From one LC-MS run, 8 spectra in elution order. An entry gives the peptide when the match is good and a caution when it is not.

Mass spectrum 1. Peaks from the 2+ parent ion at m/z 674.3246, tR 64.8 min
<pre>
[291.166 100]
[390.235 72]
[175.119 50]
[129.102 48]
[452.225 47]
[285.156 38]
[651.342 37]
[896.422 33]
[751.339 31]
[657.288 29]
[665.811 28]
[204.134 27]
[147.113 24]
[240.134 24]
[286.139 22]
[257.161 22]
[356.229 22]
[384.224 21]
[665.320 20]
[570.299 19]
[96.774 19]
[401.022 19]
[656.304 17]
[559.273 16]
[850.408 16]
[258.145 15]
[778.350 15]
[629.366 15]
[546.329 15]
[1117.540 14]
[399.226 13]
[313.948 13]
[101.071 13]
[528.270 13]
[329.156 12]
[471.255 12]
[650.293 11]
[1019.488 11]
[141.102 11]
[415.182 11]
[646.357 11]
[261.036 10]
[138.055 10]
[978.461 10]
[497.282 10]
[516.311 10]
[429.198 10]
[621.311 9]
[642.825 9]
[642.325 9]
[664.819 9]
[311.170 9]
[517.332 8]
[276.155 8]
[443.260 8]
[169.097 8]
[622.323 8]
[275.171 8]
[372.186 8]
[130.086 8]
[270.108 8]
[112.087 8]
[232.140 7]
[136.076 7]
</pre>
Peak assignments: no ion series assigned
Putative IDs: unassigned
Observed mass: 1346.635 Da

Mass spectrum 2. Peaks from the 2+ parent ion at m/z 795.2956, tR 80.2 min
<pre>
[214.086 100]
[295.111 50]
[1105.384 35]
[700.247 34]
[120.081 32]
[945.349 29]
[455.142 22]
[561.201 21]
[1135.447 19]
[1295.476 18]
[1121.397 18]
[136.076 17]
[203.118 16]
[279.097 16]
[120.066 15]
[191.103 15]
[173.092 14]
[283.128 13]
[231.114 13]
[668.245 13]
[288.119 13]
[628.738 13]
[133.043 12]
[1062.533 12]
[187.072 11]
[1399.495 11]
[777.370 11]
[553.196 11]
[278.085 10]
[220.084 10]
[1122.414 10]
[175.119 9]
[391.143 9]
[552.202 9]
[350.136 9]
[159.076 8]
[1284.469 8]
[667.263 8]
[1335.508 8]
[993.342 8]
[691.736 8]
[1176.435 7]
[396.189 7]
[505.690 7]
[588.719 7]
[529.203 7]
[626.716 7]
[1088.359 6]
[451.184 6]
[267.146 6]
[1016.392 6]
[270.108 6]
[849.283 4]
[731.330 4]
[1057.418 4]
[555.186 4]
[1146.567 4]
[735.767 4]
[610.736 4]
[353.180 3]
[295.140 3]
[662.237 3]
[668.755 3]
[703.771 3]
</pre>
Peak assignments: y1 = 120.066, F immonium = 120.081, C(cam) immonium = 133.043, Y immonium = 136.076, internal-DA-28 = 159.076, y2-18 = 173.092, internal-DA = 187.072, y2 = 191.103, b2-64 = 231.114, internal-YD = 279.097, y3-18 = 288.119, b2 = 295.111, internal-YDA = 350.136, b3-64 = 391.143, y4-18 = 451.184, b3 = 455.142, b4 = 552.202, b9^2 = 561.201, y6-17 = 667.263, b11-17^2 = 691.736, b11^2 = 700.247, b12^2 = 735.767, b6 = 849.283, b8 = 993.342, b9 = 1121.397, y10 = 1135.447, b10 = 1284.469, y11 = 1295.476, b11 = 1399.495
Putative IDs:
- FM(ox)C(cam)PC(cam)HGSQYDAT (0.99)
Mods: oxidation on M2, carbamidomethylation on C3 and carbamidomethylation on C5
Chemical formula: C65H92N18O23S3
Intensity explained: 52%
Observed mass: 1588.577 Da
Residues the ladder does not order: F1-M2, C5-H6, G7-S8

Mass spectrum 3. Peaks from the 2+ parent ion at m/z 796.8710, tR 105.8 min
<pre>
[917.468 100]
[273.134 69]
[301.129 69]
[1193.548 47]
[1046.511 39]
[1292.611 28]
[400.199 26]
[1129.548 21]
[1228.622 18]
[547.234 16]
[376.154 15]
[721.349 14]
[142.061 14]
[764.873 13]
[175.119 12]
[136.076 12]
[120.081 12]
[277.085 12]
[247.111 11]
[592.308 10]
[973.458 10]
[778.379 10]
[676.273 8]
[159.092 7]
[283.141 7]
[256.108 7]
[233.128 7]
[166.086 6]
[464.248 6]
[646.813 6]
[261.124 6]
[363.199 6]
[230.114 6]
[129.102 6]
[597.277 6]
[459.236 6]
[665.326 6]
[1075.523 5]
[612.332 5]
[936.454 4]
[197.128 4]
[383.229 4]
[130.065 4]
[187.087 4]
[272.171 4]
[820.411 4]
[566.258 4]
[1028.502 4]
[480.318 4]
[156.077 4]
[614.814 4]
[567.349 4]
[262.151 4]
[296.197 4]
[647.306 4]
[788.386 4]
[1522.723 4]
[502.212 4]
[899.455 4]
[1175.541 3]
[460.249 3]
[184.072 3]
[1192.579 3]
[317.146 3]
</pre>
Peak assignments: W immonium = 159.092, y1 = 175.119, internal-PV = 197.128, internal-QT = 230.114, internal-VM(ox) = 247.111, y2 = 262.151, a2 = 273.134, internal-M(ox)E = 277.085, b2 = 301.129, y3 = 363.199, internal-VM(ox)E = 376.154, b3 = 400.199, y8^2 = 459.236, y4 = 464.248, b4 = 547.234, y5 = 592.308, y10^2 = 597.277, y11-64^2 = 614.814, y11^2 = 646.813, b5 = 676.273, y6 = 721.349, parent-64^2 = 764.873, y7 = 820.411, y8-18 = 899.455, y8 = 917.468, y9-18 = 1028.502, y9 = 1046.511, y10-64 = 1129.548, y10-18 = 1175.541, y10 = 1193.548, y11-64 = 1228.622, y11 = 1292.611
Putative IDs:
- (cam)-GWVM(ox)EPVEQTTSR (0.65)
Observed mass: 1591.727 Da

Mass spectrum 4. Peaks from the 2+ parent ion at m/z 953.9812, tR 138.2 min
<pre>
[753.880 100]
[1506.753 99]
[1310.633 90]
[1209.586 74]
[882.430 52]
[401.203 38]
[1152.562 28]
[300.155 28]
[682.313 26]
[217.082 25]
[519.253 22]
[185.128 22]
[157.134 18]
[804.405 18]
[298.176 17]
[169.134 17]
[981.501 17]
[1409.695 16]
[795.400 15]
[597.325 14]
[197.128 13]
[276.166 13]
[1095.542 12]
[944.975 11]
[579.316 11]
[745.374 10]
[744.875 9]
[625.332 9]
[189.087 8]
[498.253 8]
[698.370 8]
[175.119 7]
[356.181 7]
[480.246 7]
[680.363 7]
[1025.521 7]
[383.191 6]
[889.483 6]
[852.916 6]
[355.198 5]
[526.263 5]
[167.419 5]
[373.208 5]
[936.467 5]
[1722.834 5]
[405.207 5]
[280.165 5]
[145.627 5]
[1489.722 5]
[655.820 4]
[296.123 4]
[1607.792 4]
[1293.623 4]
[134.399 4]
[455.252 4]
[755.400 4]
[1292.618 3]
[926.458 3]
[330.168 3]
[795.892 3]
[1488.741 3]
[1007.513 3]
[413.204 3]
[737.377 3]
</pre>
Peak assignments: a2 = 157.134, internal-PV-28 = 169.134, y1 = 175.119, b2 = 185.128, internal-N(deam)T-28 = 189.087, internal-PV = 197.128, internal-N(deam)T = 217.082, y2 = 276.166, internal-TPV-18 = 280.165, internal-TPV = 298.176, b3 = 300.155, internal-LN(deam)T = 330.168, internal-PVTG = 355.198, a4 = 373.208, b4-18 = 383.191, b4 = 401.203, y3 = 405.207, internal-N(deam)TPV = 413.204, b5-18 = 480.246, b5 = 498.253, y4 = 519.253, internal-PVTGGN = 526.263, b6-18 = 579.316, b6 = 597.325, y12^2 = 655.820, b7-18 = 680.363, y5 = 682.313, b7 = 698.370, b8-18 = 737.377, y14-18^2 = 744.875, y14-17^2 = 745.374, y14^2 = 753.880, b8 = 755.400, y6 = 795.400, y15-17^2 = 795.892, y15^2 = 804.405, y16-18^2 = 852.916, y7 = 882.430, b10 = 926.458, parent-18^2 = 944.975, y8 = 981.501, b11-18 = 1007.513, b11 = 1025.521, y9 = 1095.542, y10 = 1152.562, y11 = 1209.586, y12-18 = 1292.618, y12-18 iso1 = 1293.623, y12 = 1310.633, y13 = 1409.695, y14-18 = 1488.741, y14-17 = 1489.722, y14 = 1506.753, y15 = 1607.792, y16 = 1722.834
Putative IDs:
- ALN(deam)TPVTGGNVSLYNETR (0.99)
Mods: deamidation on N3
Chemical formula: C81H131N23O30
Intensity explained: 95%
Observed mass: 1905.948 Da
Residues the ladder does not order: A1-L2

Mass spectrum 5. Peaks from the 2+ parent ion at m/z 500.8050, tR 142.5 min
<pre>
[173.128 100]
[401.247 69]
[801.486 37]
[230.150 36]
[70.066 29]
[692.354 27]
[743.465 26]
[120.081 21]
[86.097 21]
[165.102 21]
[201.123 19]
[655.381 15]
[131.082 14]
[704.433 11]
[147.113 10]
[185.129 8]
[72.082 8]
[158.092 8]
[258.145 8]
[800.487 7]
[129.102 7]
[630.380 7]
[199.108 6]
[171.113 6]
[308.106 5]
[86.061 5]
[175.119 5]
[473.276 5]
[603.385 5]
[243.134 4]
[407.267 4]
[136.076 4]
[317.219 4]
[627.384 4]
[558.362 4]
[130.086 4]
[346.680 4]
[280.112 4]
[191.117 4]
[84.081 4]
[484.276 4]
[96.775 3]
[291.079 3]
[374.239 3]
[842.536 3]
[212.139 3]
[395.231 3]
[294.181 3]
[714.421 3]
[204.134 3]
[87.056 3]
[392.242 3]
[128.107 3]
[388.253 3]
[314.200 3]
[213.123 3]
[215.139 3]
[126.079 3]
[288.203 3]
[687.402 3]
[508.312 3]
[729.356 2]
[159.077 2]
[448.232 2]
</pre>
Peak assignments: V immonium = 72.082, K-17 immonium = 84.081, L/I immonium = 86.097, y1-18 = 129.102, y1-17 = 130.086, a1 = 131.082, y1 = 147.113, b1 = 159.077, a2 = 230.150, b2 = 258.145, y3 = 317.219, y4 = 388.253, y6 = 630.380, y7 = 743.465, y8 = 842.536
Putative IDs:
- (cam)-TVLELAGIK (0.70)
Observed mass: 999.595 Da

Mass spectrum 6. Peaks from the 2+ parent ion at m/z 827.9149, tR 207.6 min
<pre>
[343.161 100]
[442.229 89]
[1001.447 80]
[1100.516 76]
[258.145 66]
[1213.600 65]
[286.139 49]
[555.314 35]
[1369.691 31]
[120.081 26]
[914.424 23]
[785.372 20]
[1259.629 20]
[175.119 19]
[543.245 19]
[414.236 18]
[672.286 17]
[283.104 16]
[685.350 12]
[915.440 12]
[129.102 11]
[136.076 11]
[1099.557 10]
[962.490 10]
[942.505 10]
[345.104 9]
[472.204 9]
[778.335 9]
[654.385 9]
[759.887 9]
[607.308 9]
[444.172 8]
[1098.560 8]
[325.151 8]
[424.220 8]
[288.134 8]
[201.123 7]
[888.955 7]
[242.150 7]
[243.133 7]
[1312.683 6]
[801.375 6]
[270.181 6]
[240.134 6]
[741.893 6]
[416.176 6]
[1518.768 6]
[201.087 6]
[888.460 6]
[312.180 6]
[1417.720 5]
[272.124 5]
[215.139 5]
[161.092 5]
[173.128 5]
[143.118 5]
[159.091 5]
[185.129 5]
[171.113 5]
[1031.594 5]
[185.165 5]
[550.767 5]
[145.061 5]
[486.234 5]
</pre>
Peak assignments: no ion series assigned
Putative IDs: unassigned
Observed mass: 1653.815 Da

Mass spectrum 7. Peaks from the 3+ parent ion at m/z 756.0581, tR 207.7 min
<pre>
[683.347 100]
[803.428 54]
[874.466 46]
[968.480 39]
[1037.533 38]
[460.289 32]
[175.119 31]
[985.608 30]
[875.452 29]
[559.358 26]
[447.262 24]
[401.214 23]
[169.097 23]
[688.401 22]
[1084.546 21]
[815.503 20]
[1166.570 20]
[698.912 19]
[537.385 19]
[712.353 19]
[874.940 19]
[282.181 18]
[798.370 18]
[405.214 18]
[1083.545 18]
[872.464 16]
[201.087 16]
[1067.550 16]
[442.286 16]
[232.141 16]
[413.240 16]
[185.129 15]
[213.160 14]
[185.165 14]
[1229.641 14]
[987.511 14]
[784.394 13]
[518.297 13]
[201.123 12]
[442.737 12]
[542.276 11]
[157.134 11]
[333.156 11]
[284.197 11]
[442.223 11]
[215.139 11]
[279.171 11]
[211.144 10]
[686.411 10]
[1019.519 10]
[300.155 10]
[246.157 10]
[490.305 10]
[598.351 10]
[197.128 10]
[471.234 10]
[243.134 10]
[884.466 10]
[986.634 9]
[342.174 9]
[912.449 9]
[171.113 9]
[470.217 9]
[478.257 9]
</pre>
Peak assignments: no ion series assigned
Putative IDs: no confident match
Observed mass: 2265.152 Da

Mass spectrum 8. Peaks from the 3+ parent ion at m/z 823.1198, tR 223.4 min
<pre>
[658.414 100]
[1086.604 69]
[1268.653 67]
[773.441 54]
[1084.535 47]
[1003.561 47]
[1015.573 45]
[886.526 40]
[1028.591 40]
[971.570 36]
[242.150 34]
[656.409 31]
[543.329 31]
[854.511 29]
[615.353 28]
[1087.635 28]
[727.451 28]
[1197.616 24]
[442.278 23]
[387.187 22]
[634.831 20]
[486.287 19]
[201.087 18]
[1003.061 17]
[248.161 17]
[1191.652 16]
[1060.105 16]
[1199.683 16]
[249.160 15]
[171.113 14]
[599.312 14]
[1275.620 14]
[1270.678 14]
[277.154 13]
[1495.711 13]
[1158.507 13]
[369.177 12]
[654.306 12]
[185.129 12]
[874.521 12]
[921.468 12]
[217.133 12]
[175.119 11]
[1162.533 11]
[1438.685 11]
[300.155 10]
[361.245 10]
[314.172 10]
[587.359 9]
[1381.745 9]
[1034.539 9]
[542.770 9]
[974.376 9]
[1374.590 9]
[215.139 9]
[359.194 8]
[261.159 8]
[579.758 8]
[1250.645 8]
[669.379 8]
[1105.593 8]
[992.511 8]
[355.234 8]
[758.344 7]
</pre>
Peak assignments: no ion series assigned
Putative IDs: no reliable match
Observed mass: 2466.338 Da

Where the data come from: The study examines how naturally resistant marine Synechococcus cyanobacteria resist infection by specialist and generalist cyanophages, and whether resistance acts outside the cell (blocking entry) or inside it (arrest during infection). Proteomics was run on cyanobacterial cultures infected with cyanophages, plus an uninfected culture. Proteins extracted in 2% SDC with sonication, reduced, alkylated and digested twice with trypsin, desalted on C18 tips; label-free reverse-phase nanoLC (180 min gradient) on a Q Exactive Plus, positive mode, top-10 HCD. Conditions of this sample: organism: Synechococcus; treatment: cyanophage infection. Proteolysis was carried out with trypsin. Precursor fragmentation: HCD.